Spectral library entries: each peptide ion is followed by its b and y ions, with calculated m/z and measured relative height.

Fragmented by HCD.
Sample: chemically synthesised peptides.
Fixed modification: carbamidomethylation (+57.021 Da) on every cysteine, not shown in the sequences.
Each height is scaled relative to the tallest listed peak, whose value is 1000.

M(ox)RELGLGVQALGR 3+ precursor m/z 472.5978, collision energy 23
175.119|27 y(1)
232.140|173 y(2)
272.664|161 y(5)^2+
322.198|84 y(6)^2+
345.224|214 y(3)
358.692|54 b(6)^2+
387.202|250 b(7)^2+
416.262|637 y(4)
436.737|150 b(8)^2+
500.766|121 b(9)^2+
536.284|116 b(10)^2+
544.320|1000 y(5)
603.292|222 b(5)
643.389|63 y(6)
700.410|239 y(7)
716.376|261 b(6)
773.397|778 b(7)
872.466|200 b(8)

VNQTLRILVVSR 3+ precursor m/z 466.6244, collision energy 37
175.119|324 y(1)
214.119|93 b(2)
230.648|4 y(4)^2+
262.151|102 y(2)
342.177|13 b(3)
356.709|15 b(6)^2+
361.219|215 y(3)
421.782|72 y(7)^2+
460.288|323 y(4)
469.793|14 b(8)^2+
478.324|190 y(8)^2+
528.848|329 y(9)^2+
573.372|232 y(5)
592.877|528 y(10)^2+
612.377|19 b(11)^2+
649.899|1000 y(11)^2+
686.456|210 y(6)
712.410|36 b(6)
1037.647|22 b(9)

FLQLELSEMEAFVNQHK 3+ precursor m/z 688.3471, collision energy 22
147.113|136 y(1)
261.160|492 b(2)
389.218|249 b(3)
502.302|94 b(4)
616.790|80 y(10)^2+
631.345|160 b(5)
716.848|196 y(12)^2+
772.410|100 y(6)
781.369|493 y(13)^2+
837.911|710 y(14)^2+
901.941|1000 y(15)^2+

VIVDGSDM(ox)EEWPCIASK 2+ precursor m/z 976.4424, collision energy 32
147.113|78 y(1)
213.160|555 b(2)
234.145|142 y(2)
305.182|339 y(3)
312.228|34 b(3)
418.266|86 y(4)
427.255|36 b(4)
578.297|58 y(5)
675.349|1000 y(6)
820.832|25 y(14)^2+
861.429|246 y(7)
990.471|66 y(8)
1091.456|45 b(10)
1119.514|51 y(9)
1266.549|35 y(10)
1381.576|53 y(11)
1525.630|41 y(13)
1640.657|61 y(14)

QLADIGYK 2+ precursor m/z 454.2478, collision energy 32
147.113|557 y(1)
240.644|13 y(4)^2+
242.150|55 b(2)
310.176|345 y(2)
313.187|13 b(3)
333.676|15 y(6)^2+
367.198|837 y(3)
390.219|8 y(7)^2+
428.214|7 b(4)
480.282|983 y(4)
595.309|503 y(5)
598.320|13 b(6)
666.346|1000 y(6)
761.383|23 b(7)
779.430|135 y(7)

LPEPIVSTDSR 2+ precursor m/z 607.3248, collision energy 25
175.119|11 y(1)
211.144|335 b(2)
262.151|661 y(2)
332.667|5 y(6)^2+
340.187|620 b(3)
377.178|18 y(3)
389.209|16 y(7)^2+
437.239|40 b(4)
437.735|530 y(8)^2+
478.226|52 y(4)
502.256|107 y(9)^2+
550.324|58 b(5)
550.783|1000 y(10)^2+
565.258|297 y(5)
649.392|67 b(6)
664.326|165 y(6)
736.424|6 b(7)
777.410|45 y(7)
837.472|1 b(8)
874.463|737 y(8)
952.499|196 b(9)
1003.505|208 y(9)
1039.531|1 b(10)
1100.558|33 y(10)